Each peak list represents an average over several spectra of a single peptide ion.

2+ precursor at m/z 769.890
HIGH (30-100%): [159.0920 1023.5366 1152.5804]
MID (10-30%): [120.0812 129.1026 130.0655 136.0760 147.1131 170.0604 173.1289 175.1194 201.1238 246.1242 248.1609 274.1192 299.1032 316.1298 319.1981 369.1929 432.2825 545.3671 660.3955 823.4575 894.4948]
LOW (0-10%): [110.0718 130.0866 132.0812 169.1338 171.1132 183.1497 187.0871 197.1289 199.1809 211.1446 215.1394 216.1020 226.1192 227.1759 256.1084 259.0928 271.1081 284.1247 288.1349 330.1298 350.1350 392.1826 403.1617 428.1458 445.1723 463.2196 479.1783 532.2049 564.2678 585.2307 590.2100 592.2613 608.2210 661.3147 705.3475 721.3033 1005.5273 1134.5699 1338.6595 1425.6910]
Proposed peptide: ISWEEAYDIIATK, secure
Modified residues: none
Cleavages seen: 12 of 12
Order taken from the database: none
Fragment ions:
y1-H2O	129.10
y1-NH3	130.09
imm Y	136.08
y1	147.11
imm W	159.09
a2	173.13
int(II-CO)	199.18
b2	201.12
int(II)	227.18
int(SW-CO)	246.12
y2	248.16
int(SW-H2O)	256.11
int(EE)	259.09
int(SW)	274.12
int(WE-CO)	288.13
int(WE)	316.13
y3	319.20
int(EEA)	330.13
int(AYD)	350.14
b3-H2O	369.19
int(YDI)	392.18
int(SWE)	403.16
y4	432.28
int(WEE)	445.17
int(AYDI)	463.22
int(EAYD)	479.18
int(SWEE)	532.20
y5	545.37
y6	660.40
y11-NH3²⁺	661.31
y7	823.46
y8	894.49
y9-H2O	1005.53
y9	1023.54
y10-H2O	1134.57
y10	1152.58
y11	1338.66
y12	1425.69

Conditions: The sample was taken from Escherichia coli. Fragmentation: HCD.